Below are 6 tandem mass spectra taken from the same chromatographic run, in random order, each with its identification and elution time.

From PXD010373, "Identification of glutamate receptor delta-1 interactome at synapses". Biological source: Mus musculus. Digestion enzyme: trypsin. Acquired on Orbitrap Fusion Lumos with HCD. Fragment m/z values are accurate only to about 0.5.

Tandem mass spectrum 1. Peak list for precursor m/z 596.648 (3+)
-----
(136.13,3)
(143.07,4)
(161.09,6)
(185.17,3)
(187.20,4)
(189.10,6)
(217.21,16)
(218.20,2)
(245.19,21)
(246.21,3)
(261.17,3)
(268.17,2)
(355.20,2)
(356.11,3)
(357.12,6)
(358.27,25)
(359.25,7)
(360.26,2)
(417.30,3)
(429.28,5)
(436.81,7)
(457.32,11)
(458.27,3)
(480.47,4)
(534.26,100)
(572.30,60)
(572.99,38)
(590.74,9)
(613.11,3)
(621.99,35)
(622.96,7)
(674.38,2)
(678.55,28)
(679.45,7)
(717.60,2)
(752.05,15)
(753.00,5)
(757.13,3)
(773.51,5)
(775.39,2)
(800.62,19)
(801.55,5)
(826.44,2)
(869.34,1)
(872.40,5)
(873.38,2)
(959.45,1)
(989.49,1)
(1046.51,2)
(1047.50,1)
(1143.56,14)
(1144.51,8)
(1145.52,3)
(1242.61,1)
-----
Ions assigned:
417.30	y4
674.38	y6
775.39	y7
872.40	y8
436.81	y8^2
959.45	y9
480.47	y9^2
1046.51	y10
1143.56	y11
572.30	y11^2
1242.61	y12
621.99	y12^2
678.55	y13^2
752.05	y14^2
800.62	y15^2
534.26	y15^3
189.10	b2
217.21	b4^2
161.09	a2
590.74	p-H2O^3
873.38	y8+i
1047.50	y10+i
1144.51	y11+i
Peptide call: STPFIVPSSPTEQGGRK [firm, 99%]
Retention time: 39.5 min

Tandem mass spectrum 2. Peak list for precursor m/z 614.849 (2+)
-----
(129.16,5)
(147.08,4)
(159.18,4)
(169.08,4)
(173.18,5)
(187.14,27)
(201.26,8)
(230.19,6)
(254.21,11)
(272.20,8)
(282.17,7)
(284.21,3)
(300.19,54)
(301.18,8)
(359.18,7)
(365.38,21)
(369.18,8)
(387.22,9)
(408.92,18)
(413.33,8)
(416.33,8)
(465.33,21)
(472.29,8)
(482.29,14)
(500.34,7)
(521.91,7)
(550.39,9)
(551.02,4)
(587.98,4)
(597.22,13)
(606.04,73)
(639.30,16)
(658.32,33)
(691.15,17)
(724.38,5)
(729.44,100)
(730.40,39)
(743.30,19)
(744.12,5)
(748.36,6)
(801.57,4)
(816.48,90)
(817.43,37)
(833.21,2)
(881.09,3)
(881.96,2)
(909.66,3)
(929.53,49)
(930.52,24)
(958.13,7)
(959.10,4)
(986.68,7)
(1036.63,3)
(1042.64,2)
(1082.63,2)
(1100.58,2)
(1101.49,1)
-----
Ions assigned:
147.08	y1
416.33	y3
729.44	y6
365.38	y6^2
816.48	y7
408.92	y7^2
929.53	y8
465.33	y8^2
1042.64	y9
521.91	y9^2
550.39	y10^2
187.14	b2
300.19	b3
413.33	b4
500.34	b5
597.22	b6
129.16	y1-H2O
169.08	b2-H2O
282.17	b3-H2O
482.29	b5-H2O
159.18	a2
272.20	a3
472.29	a5
606.04	p-H2O^2
730.40	y6+i
817.43	y7+i
930.52	y8+i
Peptide call: EGILSPSELRK [firm, 99%]
Retention time: 34.6 min

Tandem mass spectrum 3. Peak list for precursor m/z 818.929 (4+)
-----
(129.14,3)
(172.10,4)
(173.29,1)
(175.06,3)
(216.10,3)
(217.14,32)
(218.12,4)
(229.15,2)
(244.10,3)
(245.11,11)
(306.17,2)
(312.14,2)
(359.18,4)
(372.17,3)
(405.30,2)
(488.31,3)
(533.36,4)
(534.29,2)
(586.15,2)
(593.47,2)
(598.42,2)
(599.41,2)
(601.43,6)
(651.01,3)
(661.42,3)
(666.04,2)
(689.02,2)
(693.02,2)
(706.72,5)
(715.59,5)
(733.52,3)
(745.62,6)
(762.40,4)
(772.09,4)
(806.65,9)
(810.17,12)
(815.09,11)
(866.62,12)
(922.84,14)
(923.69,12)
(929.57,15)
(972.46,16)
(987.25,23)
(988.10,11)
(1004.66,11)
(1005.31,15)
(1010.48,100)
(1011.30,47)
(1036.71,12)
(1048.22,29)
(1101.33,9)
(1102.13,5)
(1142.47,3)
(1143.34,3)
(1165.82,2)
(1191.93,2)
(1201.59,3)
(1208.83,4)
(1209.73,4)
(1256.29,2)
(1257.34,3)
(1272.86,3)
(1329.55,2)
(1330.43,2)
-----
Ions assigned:
175.06	y1
306.17	y2
405.30	y3
533.36	y4
661.42	y5
762.40	y6
689.02	y11^2
922.84	y15^2
987.25	y16^2
1036.71	y17^2
1101.33	y18^2
1208.83	y20^2
1272.86	y21^2
929.57	y23^3
1010.48	y25^3
1048.22	y26^3
245.11	b2
359.18	b3
488.31	b4
1201.59	b10
601.43	b10^2
651.01	b11^2
715.59	b12^2
772.09	b13^2
1191.93	b20^2
1256.29	b21^2
217.14	a2
972.46	y8-H2O or y24^3
534.29	y4+i
Peptide call: MLNEQLQSKEVELLQLRTEVETQQVMR [firm, 99%]
Retention time: 75.9 min

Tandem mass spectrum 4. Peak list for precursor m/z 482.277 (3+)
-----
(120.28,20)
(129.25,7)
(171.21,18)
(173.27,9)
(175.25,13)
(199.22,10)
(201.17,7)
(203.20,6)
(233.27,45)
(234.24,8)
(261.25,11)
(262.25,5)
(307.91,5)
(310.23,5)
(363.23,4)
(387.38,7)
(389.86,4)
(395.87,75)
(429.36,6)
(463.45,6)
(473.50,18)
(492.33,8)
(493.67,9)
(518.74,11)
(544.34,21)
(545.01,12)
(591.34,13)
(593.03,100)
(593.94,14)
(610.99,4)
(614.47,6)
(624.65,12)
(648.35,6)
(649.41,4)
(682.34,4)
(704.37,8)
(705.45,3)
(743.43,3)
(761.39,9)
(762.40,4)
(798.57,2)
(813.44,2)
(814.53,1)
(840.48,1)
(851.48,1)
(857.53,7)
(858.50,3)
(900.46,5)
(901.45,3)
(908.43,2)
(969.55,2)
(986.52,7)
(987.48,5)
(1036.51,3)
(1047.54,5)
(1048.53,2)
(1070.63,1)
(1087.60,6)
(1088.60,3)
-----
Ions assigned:
175.25	y1
387.38	y3
614.47	y5
307.91	y5^2
743.43	y6
857.53	y7
429.36	y7^2
986.52	y8
493.67	y8^2
1087.60	y9
544.34	y9^2
593.03	y10^2
395.87	y10^3
261.25	b2
813.44	b7-H2O
233.27	a2
120.28	imm F
858.50	y7+i
987.48	y8+i
1088.60	y9+i
Peptide call: FLPTENEVKVLR [firm, 99%]
Retention time: 46.9 min

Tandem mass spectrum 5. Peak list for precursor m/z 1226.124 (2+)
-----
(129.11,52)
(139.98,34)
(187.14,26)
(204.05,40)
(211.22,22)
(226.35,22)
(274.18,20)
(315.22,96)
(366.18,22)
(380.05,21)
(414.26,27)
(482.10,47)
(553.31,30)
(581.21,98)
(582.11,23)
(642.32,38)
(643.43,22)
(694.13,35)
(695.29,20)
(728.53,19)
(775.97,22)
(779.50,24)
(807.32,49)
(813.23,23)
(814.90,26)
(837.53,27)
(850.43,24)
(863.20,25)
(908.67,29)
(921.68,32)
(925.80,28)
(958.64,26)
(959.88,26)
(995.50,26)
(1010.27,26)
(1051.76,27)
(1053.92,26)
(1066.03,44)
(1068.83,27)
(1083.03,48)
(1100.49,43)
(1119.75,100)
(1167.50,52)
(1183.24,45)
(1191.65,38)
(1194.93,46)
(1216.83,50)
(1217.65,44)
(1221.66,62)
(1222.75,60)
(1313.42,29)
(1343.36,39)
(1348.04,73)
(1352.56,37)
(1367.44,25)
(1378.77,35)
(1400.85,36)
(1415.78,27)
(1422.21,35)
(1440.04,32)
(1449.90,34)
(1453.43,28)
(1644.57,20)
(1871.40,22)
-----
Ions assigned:
315.22	y3
414.26	y4
642.32	y6
1644.57	y15
1053.92	y19^2
1083.03	y20^2
187.14	b2
482.10	b5
581.21	b6
694.13	b7
807.32	b8
1352.56	b13
129.11	y1-H2O
995.50	a10 or y9-NH3
1216.83	p-H2O^2
582.11	b6+i
695.29	b7+i
Peptide call: DATGHVLLTDSELSLQEPMVPAK [firm, 99%]
Retention time: 79.0 min

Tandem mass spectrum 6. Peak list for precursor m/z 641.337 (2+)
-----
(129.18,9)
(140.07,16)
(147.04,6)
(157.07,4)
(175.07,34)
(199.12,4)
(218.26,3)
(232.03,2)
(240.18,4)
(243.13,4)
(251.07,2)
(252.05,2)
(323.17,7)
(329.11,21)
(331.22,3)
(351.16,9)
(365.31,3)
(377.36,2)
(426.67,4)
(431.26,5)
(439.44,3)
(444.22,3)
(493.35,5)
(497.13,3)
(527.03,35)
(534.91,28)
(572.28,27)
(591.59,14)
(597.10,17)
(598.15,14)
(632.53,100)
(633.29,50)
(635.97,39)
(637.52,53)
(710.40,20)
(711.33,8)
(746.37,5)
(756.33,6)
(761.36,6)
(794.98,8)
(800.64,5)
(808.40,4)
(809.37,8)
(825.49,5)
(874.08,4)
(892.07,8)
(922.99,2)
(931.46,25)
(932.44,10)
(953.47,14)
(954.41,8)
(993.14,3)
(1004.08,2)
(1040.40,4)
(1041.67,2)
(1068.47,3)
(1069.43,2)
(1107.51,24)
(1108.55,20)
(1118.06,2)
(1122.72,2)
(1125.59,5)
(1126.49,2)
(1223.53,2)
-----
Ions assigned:
175.07	y1
597.10	y5
710.40	y6
825.49	y7
953.47	y8
1068.47	y9
534.91	y9^2
1125.59	y10
329.11	b3
572.28	b5
1107.51	b10
157.07	y1-H2O
808.40	y7-NH3
129.18	a1
632.53	p-H2O^2
711.33	y6+i
954.41	y8+i
1069.43	y9+i
1126.49	y10+i
Peptide call: RGDKDLHLGDR [firm, 99%]
Retention time: 16.4 min